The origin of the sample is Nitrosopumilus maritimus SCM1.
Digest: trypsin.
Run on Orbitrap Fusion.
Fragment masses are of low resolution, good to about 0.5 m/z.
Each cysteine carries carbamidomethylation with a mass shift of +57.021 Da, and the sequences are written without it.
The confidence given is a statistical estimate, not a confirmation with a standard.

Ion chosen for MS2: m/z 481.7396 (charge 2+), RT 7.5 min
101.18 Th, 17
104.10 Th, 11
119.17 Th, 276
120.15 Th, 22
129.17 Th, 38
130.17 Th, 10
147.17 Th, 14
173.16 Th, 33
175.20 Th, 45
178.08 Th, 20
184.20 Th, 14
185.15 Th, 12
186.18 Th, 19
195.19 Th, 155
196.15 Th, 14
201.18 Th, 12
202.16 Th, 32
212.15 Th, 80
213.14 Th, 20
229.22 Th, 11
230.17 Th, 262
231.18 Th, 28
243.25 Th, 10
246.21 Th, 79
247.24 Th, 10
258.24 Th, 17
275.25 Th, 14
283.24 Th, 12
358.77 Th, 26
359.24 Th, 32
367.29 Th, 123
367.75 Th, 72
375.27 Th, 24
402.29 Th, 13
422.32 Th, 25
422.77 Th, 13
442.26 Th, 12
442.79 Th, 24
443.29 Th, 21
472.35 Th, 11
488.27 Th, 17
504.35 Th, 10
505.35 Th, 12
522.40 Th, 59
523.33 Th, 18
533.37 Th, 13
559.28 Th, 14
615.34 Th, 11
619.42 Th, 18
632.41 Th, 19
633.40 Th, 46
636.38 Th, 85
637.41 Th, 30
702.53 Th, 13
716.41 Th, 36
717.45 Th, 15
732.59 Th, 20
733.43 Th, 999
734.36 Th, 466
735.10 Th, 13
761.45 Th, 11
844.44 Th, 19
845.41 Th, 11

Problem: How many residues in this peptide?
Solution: Residue count: 8.

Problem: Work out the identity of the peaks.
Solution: 175.20 -> y1+ +R | 246.21 -> y2+ +A | 375.27 -> y3+ +E | 522.40 -> y4+ +F | 636.38 -> y5+ +N | 733.43 -> y6+ +P | 367.29 -> y6++ | 230.17 -> b2+ +TQ | 716.41 -> y6-NH3+ | 422.32 -> y7-H2O++ | 212.15 -> b2-H2O+ | 202.16 -> a2+ | 120.15 -> immonium F | 523.33 -> y4+ isotope | 637.41 -> y5+ isotope | 734.36 -> y6+ isotope

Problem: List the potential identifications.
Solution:
  TQPNFEAR	near certain, 99%

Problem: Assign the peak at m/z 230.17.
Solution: The m/z 230.17 peak is b2+, meaning the first 2 residues (TQ), charge 1+.

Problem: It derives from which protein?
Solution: DNA-directed RNA polymerase subunit beta (Nmar_0347, A9A459), residues 436 to 443.

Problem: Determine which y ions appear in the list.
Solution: y1, y2, y3, y4, y5 and y6.

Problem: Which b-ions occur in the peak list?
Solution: b2.